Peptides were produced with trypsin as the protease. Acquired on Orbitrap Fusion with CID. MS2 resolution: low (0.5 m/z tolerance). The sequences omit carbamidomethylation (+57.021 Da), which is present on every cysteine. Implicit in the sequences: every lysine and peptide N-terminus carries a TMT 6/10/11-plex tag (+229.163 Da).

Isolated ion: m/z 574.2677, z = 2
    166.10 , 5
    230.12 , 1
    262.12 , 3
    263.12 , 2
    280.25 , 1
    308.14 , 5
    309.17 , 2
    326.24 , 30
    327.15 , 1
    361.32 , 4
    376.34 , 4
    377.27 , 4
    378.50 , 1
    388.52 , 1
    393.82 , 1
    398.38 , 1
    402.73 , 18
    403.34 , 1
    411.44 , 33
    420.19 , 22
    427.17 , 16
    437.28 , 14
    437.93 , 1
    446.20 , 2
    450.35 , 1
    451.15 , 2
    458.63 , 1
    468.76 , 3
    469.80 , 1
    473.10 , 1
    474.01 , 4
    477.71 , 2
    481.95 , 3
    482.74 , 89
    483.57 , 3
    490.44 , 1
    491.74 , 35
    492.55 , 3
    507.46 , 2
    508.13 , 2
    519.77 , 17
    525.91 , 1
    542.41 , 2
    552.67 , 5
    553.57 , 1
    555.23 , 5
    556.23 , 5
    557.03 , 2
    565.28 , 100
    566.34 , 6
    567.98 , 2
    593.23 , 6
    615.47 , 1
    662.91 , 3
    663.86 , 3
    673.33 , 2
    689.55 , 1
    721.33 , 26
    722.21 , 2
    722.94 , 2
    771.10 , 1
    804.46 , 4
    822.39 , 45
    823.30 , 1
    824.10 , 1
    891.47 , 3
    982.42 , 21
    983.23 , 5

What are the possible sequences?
{"FSEQTCF": 0.98}

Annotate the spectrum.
{"822.39": "b5", "326.24": "y2", "721.33": "b4", "982.42": "b6", "427.17": "y3", "593.23": "b3", "308.14": "y2-H2O", "166.10": "y1", "983.23": "b6 13C", "555.23": "y4", "804.46": "b5-H2O", "377.27": "b1", "722.21": "b4 13C", "823.30": "b5 13C"}

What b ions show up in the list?
b1, b3, b4, b5 and b6.

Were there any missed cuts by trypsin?
No missed sites.